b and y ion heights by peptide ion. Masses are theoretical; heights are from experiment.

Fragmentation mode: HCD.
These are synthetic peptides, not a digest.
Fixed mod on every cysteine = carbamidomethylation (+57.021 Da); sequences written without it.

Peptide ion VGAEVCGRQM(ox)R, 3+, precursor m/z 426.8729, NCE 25
157.097:7 "b2"; 228.134:1 "b3"; 412.187:2 "y6^2"; 461.721:8 "y7^2"
526.242:10 "y8^2"; 561.761:26 "y9^2"; 590.271:100 "y10^2"

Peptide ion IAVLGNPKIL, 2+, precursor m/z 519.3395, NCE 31
132.102:14 "y1"; 185.128:100 "b2"; 245.186:7 "y2"; 284.197:41 "b3"
470.334:42 "y4"; 641.398:41 "y6"; 754.482:51 "y7"; 793.493:14 "b8"
853.551:51 "y8"; 906.577:7 "b9"; 924.588:31 "y9"

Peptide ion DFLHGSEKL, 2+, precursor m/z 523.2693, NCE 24
132.102:90 "y1"; 260.197:39 "y2"; 263.103:66 "b2"; 335.680:31 "y6^2"
376.187:25 "b3"; 392.222:58 "y7^2"; 457.722:100 "b8^2"; 465.756:62 "y8^2"
476.271:15 "y4"; 513.246:49 "b4"; 533.293:67 "y5"; 670.352:91 "y6"
783.436:33 "y7"; 786.342:89 "b7"

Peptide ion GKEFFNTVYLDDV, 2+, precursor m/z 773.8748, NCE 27
118.086:30 "y1"; 186.124:16 "b2"; 233.113:100 "y2"; 315.166:13 "b3"
348.140:48 "y3"; 461.224:33 "y4"; 462.235:39 "b4"; 543.766:7 "b9^2"
609.303:29 "b5"; 624.288:50 "y5"; 657.822:5 "b11^2"; 715.335:5 "b12^2"
723.356:20 "y6"; 824.404:21 "y7"; 923.462:88 "b8"; 1086.526:59 "b9"
1199.609:35 "b10"; 1314.636:27 "b11"; 1429.663:10 "b12"